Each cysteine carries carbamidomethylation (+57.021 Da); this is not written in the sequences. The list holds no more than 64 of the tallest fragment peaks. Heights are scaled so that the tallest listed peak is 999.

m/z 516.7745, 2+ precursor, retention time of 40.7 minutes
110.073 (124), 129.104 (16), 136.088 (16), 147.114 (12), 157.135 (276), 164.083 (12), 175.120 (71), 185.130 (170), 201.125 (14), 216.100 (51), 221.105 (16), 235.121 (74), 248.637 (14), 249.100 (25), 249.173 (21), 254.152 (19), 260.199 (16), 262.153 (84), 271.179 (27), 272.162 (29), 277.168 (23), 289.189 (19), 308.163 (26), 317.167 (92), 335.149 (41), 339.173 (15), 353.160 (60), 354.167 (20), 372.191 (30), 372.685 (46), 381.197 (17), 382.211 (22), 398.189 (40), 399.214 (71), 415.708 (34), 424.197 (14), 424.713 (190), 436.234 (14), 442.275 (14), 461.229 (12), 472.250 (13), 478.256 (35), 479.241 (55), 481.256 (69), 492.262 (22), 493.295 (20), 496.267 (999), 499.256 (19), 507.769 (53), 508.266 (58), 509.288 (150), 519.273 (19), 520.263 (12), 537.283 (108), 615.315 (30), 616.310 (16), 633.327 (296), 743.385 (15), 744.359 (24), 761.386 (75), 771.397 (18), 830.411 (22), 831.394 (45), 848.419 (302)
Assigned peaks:
110.073: Imm-H
157.135: a2
175.120: y1
185.130: b2
201.125: int(LS)
216.100: int(SQ)
235.121: int(HP)
248.637: y4++
254.152: b3-H2O
262.153: y2
272.162: b3
308.163: y5-H2O++
317.167: y5++
335.149: int(SQH-H2O)
353.160: int(SQH)
372.191: y6-H2O++
372.685: y6-NH3++
381.197: y6++
382.211: b4-H2O
399.214: y3
415.708: y7-H2O++
424.713: y7++
472.250: y8-H2O++
478.256: y4-H2O
479.241: y4-NH3
481.256: y8++
496.267: y4
507.769: parent-H2O++
508.266: parent-NH3++
509.288: a5
519.273: b5-H2O
537.283: b5
615.315: y5-H2O
633.327: y5
744.359: y6-NH3
761.386: y6
771.397: b7
830.411: y7-H2O
831.394: y7-NH3
848.419: y7
Shortlist: {"ALSQHPHSR": "high, 99%"}
Elemental formula: C43H69N17O13 | Monoisotopic mass: 1031.5261 Da | Order not shown by the fragments: none

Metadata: The biological source of the sample is Homo sapiens. Fragmentation type: HCD.